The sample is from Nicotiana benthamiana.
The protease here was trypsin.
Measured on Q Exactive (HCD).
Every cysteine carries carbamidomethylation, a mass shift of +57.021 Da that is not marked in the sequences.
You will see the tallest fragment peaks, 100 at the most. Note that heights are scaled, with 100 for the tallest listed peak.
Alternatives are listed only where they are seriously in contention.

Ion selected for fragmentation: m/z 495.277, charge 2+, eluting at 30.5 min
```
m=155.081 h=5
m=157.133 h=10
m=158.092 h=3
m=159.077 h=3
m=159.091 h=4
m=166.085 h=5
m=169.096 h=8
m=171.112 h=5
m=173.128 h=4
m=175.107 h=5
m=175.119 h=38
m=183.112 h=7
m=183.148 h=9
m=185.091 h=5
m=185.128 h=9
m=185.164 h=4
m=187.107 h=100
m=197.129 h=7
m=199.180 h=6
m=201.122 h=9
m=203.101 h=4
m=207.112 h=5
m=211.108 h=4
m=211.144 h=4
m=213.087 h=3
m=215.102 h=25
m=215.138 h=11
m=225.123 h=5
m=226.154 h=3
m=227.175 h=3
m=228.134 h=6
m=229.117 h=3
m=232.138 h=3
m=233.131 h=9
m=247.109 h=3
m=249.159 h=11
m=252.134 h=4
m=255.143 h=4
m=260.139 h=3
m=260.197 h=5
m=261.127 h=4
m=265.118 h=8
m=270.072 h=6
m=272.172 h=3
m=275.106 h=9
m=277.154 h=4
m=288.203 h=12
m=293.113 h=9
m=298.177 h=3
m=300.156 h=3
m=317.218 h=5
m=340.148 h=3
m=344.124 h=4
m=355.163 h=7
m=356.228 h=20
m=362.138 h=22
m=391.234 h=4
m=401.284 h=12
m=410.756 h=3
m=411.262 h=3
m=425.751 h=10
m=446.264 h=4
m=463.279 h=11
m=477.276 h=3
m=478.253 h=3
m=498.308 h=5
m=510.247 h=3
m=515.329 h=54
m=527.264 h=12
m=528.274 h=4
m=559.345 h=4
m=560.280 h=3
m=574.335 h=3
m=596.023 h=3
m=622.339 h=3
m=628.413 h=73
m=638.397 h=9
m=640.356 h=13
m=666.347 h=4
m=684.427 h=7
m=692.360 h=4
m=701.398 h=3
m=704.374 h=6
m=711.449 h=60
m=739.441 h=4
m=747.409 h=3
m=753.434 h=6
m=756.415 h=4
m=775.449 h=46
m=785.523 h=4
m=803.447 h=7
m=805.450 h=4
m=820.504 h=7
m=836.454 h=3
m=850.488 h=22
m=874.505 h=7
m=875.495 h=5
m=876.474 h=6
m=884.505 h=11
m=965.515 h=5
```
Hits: {"DVM(ox)LNLLR": "99%"}
Molecular formula: C42H76N12O13S | Calculated mass: 988.5376 Da | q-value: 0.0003 | Precursor neutral mass: 988.539 Da | Stretches of unproven order: D1-V2
Peak assignments: a2 at 187.11, y5 at 628.41, y6-CH4SO at 711.45, y4 at 515.33, y6 at 775.45, y1 at 175.12, b2 at 215.10, b3 at 362.14, y3 at 401.28, y2 at 288.20, parent-CH4SO^2 at 463.28, internal-M(ox)L-CO at 233.13, internal-LL-CO at 199.18, internal-LN at 228.13, internal-M(ox)L at 261.13, b3-H2O at 344.12, y1-NH3 at 158.09, internal-LL at 227.18, internal-VM(ox) at 247.11